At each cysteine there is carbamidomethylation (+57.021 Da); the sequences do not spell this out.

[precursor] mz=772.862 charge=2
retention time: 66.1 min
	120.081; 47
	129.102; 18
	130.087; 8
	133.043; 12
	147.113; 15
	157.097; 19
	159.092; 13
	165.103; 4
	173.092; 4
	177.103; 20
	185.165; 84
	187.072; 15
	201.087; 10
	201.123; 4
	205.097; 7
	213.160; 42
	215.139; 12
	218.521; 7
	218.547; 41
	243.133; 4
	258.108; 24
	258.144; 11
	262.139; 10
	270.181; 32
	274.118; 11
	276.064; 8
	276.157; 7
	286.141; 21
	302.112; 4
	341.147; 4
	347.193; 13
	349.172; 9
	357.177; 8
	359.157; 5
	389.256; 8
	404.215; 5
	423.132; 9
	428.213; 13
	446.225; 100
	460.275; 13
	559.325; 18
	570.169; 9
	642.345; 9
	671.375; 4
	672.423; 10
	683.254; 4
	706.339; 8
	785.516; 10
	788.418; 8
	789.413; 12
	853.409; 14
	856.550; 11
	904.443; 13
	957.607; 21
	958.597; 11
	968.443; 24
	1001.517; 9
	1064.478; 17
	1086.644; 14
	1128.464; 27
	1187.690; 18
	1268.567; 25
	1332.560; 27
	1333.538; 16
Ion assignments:
y1 147.113
y2 262.139
y3 349.172
y4 446.225
y6 706.339
y7 853.409
y8 968.443
y9 1128.464
y11 1332.560
b2 213.160
b3 270.181
y1-H2O 129.102
y1-NH3 130.087
y4-H2O 428.213
y6-CH4SO 642.345
y7-CH4SO 789.413
y8-CH4SO 904.443
y9-CH4SO 1064.478
y11-CH4SO 1268.567
a2 185.165
int. GF-CO 177.103
int. GF 205.097
int. CD 276.064
int. FCD 423.132
int. CDFM(+15.99) 570.169
immonium F 120.081
immonium C(cam) 133.043
Top hit: VLGFCDFM(+15.99)LPSDK
How sure: confident
Mods: oxidation on M8
Chemical formula: C69H105N15O21S2
Calculated mass: 1543.7051 Da
Explained intensity: 59%
Bond coverage: 10 of 12
Measured neutral mass: 1543.709 Da
Stretches of unproven order: V1-L2, M8-L9
Probable co-eluting peptide: VGEATETALIVLAEK, 2+, precursor 772.43. Ions: b2 157.097, y2 276.157, b3 286.141, y3 347.193, b4 357.177, y4 460.275, y7 785.516, y8 856.550, y10 1086.644, y11 1187.690

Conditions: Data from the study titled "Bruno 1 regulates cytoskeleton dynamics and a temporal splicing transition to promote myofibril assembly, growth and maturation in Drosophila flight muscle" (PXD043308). Sample source (organism): Drosophila melanogaster. Conditions of this sample: material: flight muscle. The protease here was trypsin. Recorded with HCD fragmentation (instrument: Q Exactive HF).